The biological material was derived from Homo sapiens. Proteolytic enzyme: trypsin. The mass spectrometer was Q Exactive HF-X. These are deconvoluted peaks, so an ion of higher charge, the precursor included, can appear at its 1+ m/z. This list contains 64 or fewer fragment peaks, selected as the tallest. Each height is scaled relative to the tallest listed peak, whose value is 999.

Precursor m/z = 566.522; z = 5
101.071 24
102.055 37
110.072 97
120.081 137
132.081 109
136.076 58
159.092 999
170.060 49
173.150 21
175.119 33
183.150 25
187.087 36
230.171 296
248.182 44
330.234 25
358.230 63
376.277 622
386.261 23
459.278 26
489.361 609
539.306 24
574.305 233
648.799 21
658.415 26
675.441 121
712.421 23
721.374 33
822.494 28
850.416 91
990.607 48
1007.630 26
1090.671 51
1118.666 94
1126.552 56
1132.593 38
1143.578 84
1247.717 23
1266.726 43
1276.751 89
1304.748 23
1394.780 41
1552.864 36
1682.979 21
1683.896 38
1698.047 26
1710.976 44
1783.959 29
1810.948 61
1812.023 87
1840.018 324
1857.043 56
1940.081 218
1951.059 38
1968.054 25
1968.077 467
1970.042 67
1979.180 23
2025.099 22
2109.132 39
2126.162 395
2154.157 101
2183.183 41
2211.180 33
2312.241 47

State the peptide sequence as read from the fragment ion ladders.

For the precursor at m/z 566.522 in charge state 5+, the neutral mass is 2827.574 Da.

y ions read from the C-terminal end; the starting point is water plus a proton (19.018):
y1 376.277: +357.259 = K(+229.16)
y2 489.361: +113.084 = L/I
y3 675.441: +186.080 = W
y? 1979.180: +1303.739 = a stretch that the mass alone does not identify
Spacing between the final y ion and MH+: 849.40 = a stretch that the mass alone does not identify

b ladder from the N-terminus, baseline proton = 1.007:
b1 358.230: +357.223 = Q with the terminal +229.16
b2 459.278: +101.048 = T
b3 574.305: +115.027 = D
b4 721.374: +147.069 = F
b5 850.416: +129.042 = E
b7 1143.578: +293.162 = a gap that fits H + R (order open)
b? 1710.976: +567.398 = a stretch that the mass alone does not identify
b? 1840.018: +129.042 = E
b? 1968.077: +128.059 = Q
b? 2154.157: +186.080 = W
Gap from the last b ion to MH+ - H2O: 656.41 = a stretch that the mass alone does not identify

That gives [TMT6plex]-QTDFE[gap 293.162][gap 567.398]EQWWLK[TMT6plex]; these steps do not settle the rest. Leu and Ile weigh the same, so both are written L.

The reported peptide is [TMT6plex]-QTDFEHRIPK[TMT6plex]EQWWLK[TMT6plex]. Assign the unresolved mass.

HR accounts for the 293.162 gap (calc. 293.160).
IPK[TMT6plex] accounts for the 567.398 gap (calc. 567.395).
Calculated mass 2827.574 Da; observed 2827.574 Da.

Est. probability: 0.99
Labelled peaks:
m/z 101.071: immonium Q
m/z 102.055: immonium E
m/z 110.072: immonium H
m/z 120.081: immonium F
m/z 159.092: immonium W
m/z 230.171: cleaved tag
m/z 330.234: a1
m/z 358.230: b1
m/z 376.277: y1
m/z 459.278: b2
m/z 489.361: y2
m/z 574.305: b3
m/z 658.415: y3-17
m/z 675.441: y3
m/z 712.421: internal-PK[TMT6plex]EQ
m/z 721.374: b4
m/z 850.416: b5
m/z 1126.552: b7-17
m/z 1143.578: b7
m/z 1682.979: a10
m/z 1710.976: b10
m/z 1812.023: a11
m/z 1840.018: b11
m/z 1940.081: a12
m/z 1951.059: b12-17
m/z 1968.077: b12
m/z 1979.180: y11
m/z 2126.162: a13
m/z 2154.157: b13